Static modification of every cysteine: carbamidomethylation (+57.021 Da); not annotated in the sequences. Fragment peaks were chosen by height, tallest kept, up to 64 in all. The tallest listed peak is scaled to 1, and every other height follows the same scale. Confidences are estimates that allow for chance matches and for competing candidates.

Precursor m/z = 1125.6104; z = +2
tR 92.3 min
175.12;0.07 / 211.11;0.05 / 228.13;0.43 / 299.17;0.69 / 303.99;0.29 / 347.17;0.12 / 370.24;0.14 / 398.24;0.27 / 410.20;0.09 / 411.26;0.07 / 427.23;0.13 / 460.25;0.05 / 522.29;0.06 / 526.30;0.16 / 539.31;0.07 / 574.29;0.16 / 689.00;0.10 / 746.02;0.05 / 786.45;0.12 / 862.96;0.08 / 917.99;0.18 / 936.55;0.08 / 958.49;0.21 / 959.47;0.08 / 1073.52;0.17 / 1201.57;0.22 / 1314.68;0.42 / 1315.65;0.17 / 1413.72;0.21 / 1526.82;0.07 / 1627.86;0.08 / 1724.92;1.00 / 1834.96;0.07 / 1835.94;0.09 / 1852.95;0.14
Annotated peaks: 175.12 y1, 347.17 y3, 460.25 y4, 574.29 y5, 786.45 y7, 958.49 y9, 1073.52 y10, 1201.57 y11, 1314.68 y12, 1413.72 y13, 1526.82 y14, 1627.86 y15, 1724.92 y16, 862.96 y16++, 1852.95 y17, 228.13 b2, 299.17 b3, 398.24 b4, 526.30 b5, 936.55 b9, 1834.96 y17-H2O, 1835.94 y17-NH3, 917.99 y17-H2O++, 211.11 b2-NH3, 370.24 a4, 411.26 internal-PTLV, 427.23 internal-QAVQ
Potential peptides:
  VQAVQPTLVLQDGDVINLGDR - confident, 99%
Monoisotopic mass: 2249.2016 Da
Precursor mass error: +2.1 ppm
Explained intensity: 86%

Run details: The biological source of the sample is Bos taurus. Sample details: material: hypothalamic arcuate nucleus. Peptides were produced with trypsin as the protease. Acquisition details: instrument Q Exactive HF, fragmentation HCD.